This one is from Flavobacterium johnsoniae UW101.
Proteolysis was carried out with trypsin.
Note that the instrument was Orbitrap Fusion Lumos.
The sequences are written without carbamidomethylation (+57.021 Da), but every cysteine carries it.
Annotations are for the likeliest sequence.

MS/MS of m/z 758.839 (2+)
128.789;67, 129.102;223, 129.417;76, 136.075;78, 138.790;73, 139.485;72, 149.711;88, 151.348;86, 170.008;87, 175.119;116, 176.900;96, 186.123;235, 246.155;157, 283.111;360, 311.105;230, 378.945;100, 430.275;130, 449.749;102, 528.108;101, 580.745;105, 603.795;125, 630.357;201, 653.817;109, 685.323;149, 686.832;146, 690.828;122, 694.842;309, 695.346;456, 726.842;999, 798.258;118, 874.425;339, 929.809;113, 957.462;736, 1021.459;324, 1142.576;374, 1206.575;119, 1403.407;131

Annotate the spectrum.
175.119 (y_1); 246.155 (y_2); 430.275 (y_4); 630.357 (y_6); 874.425 (y_8); 1021.459 (y_9); 1206.575 (y_11); 603.795 (y_11²⁺); 685.323 (y_12²⁺); 311.105 (b_2); 957.462 (y_9-CH4SO); 1142.576 (y_11-CH4SO); 283.111 (a_2); 726.842 (precursor-CH4SO²⁺); 136.075 (imm(Y))

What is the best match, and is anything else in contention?
M[Oxidation]YGKM[Oxidation]DEAEAIAR (near certain)

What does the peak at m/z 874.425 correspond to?
It is y_8 at m/z 874.425: the last 8 residues (DEAEAIAR), charge 1+.

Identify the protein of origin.
Sulfatase (Fjoh_5023, A5F9U6), residues 234 to 246.

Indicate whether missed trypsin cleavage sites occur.
After K4; 1 in total.